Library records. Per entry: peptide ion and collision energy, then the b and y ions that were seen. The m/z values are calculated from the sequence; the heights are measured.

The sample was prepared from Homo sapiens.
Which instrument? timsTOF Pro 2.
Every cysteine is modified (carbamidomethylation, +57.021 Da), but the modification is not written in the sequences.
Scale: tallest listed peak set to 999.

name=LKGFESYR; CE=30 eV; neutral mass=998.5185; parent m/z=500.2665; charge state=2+
m/z (Th);Abund;annotation
242.186;37;b2+
299.208;44;b3+
338.182;36;y2+
425.214;37;y3+
554.257;95;y4+
701.325;142;y5+
758.347;999;y6+
886.442;28;y7+

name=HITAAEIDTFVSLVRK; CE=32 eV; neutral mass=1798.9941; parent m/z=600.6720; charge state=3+
m/z (Th);Abund;annotation
251.150;218;b2+
303.214;203;y2+
312.161;291;b6++
368.703;180;b7++
402.282;148;y3+
423.235;361;b4+
424.771;258;y7++
426.217;127;b8++
475.295;199;y8++
476.740;127;b9++
494.272;414;b5+
515.366;175;y4+
532.809;196;y9++
589.351;139;y10++
602.398;642;y5+
623.315;775;b6+
689.390;110;y12++
701.467;999;y6+
736.399;211;b7+
749.401;205;b14++
775.433;133;y14++
831.975;19;y15++
848.535;456;y7+
851.426;152;b8+
949.583;156;y8+
952.473;268;b9+
1064.610;110;y9+
1099.542;21;b10+
1306.737;55;y11+

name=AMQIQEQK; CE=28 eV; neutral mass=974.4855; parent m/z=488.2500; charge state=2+
m/z (Th);Abund;annotation
275.171;352;y2+
331.143;568;b3+
404.214;400;y3+
444.228;458;b4+
532.273;999;y4+
645.357;904;y5+
701.329;331;b6+
773.415;741;y6+
904.456;242;y7+

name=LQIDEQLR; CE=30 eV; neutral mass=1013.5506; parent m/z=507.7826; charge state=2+
m/z (Th);Abund;annotation
416.262;728;y3+
545.304;999;y4+
599.304;339;b5+
660.331;789;y5+
727.362;216;b6+
773.415;894;y6+
901.474;444;y7+

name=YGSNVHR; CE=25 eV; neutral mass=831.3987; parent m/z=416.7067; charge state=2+
m/z (Th);Abund;annotation
312.178;269;y2+
411.246;169;y3+
525.289;320;y4+
612.321;417;y5+
669.343;999;y6+

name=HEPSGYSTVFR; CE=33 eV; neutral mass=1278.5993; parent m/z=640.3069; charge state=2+
m/z (Th);Abund;annotation
267.109;341;b2+
322.187;88;y2+
508.215;125;b5+
522.303;108;y4+
609.336;119;y5+
772.399;150;y6+
829.420;173;y7+
916.452;60;y8+
958.427;55;b9+
1013.505;999;y9+
1142.548;89;y10+

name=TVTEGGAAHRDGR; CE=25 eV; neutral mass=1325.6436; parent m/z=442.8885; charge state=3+
m/z (Th);Abund;annotation
201.123;239;b2+
232.140;131;y2+
347.167;114;y3+
448.726;279;y9++
503.268;133;y4+
513.247;254;y10++
563.771;999;y11++
613.305;106;y12++
640.327;45;y5+
687.331;28;b8+
824.390;61;b9+
896.445;63;y9+

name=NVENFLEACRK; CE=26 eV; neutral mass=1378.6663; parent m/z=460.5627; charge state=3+
m/z (Th);Abund;annotation
267.644;205;y4++
303.214;152;y2+
332.166;216;y5++
343.161;122;b3+
388.708;131;y6++
457.204;122;b4+
462.242;134;y7++
463.245;25;y3+
519.263;216;y8++
534.282;336;y4+
583.785;159;y9++
604.273;113;b5+
633.319;150;y10++
663.324;999;y5+
776.408;341;y6+
923.477;166;y7+
1037.520;60;y8+